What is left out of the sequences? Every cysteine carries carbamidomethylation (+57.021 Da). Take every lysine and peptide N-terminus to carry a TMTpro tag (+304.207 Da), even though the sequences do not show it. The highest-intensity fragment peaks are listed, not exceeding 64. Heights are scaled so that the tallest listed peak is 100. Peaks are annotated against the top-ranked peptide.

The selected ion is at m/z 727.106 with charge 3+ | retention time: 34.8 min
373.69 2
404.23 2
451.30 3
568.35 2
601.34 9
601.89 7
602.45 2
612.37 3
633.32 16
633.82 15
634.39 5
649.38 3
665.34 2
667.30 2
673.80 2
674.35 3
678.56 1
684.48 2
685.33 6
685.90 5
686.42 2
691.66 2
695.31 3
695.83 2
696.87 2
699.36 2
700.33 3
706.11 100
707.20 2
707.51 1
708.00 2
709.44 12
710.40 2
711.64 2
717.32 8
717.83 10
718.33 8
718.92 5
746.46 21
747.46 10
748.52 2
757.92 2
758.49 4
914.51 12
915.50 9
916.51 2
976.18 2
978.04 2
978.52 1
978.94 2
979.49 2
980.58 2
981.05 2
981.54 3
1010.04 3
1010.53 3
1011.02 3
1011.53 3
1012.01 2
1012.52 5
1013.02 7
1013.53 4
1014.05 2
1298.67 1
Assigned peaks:
451.30	y1 +K
649.38	y3 +PT
746.46	y4 +P
373.69	y4^2
914.51	y6 +PA
709.44	y8^2 +AK
665.34	b3 +VNM[Oxidation]
633.32	b6^2 +PAK
717.83	b8^2 +PA
747.46	y4 13C
915.50	y6 13C
First choice: VNM[Oxidation]PAKPAPPTK
Assignment confidence: firm, 99%
Other possibilities: none close
Chemical formula: C80[13C]21H170N18[15N]6O25S
Monoisotopic mass: 2178.3016 Da
Backbone bonds with an ion: 6 of 11
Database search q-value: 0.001
Measured neutral mass: 2178.296 Da
Order not shown by the fragments: V1-M3, A5-K6, P7-A8, P10-T11

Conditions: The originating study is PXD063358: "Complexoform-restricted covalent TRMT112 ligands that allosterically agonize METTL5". Derived from Homo sapiens. Conditions of this sample: strain: Ramos; material: cells; extract: streptavidin enrichment of probe-labelled proteins (protein-directed ABPP); method: TMT multiplex, MS3, Orbitrap; multiplexed conditions: DMSO or competitors FWG-1A, FWG-1B, FWG-2A, FWG-2B (50 µM, 3 h) followed by alkyne probes FWG-3A, FWG-3B, FWG-4A, FWG-4B (10 µM, 1 h); fraction: 09. The protease used was trypsin. Method used for fragmentation: CID. MS2 resolution: low (0.5 m/z tolerance).